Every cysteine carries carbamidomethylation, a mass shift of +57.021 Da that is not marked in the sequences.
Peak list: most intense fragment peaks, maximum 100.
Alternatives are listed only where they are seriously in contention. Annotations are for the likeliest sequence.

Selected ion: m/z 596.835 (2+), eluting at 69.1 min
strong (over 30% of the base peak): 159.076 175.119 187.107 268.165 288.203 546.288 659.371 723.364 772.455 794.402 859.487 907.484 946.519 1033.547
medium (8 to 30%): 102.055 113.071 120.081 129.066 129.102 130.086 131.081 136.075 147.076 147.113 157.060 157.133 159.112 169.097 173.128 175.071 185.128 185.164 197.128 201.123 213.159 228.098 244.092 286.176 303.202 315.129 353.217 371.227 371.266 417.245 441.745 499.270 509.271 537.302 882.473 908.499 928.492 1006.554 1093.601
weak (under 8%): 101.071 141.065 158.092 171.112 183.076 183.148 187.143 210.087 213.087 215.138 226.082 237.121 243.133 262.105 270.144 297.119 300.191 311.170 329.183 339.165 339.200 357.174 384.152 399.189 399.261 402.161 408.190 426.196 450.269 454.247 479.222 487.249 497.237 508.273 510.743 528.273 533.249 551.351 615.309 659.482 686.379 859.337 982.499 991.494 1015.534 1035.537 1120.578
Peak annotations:
| m/z | ion |
|---|---|
| 147.113 | y1 |
| 303.202 | y3 |
| 450.269 | y4 |
| 537.302 | y5 |
| 723.364 | y7 |
| 794.402 | y8 |
| 907.484 | y9 |
| 454.247 | y9(2+) |
| 1006.554 | y10 |
| 187.107 | b2 |
| 286.176 | b3 |
| 399.261 | b4 |
| 129.102 | y1-H2O |
| 130.086 | y1-NH3 |
| 169.097 | b2-H2O |
| 268.165 | b3-H2O |
| 159.112 | a2 |
| 371.266 | a4 |
| 300.191 | internal SVI |
| 371.227 | internal SVIA |
| 102.055 | imm E |
| 120.081 | imm F |
Suggested sequence: VSVIAGESFGVK 0.99
Modifications: none | Monoisotopic mass: 1191.6499 Da | Share of listed intensity explained: 34% | Bonds covered: 8 of 11

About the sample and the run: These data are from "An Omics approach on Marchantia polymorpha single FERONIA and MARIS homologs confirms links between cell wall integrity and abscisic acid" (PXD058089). The biological source of the sample is Marchantia polymorpha. The sample: run type: fraction series; material: thallus with rhizoids; pooled conditions: Tak-1, Tak-2, Mpfer-1, Mpmri-1; extract: strong cation exchange fractionation; fraction: SCX fraction 6. Enzymatic digestion was performed using trypsin. Measured on Q Exactive Plus (HCD).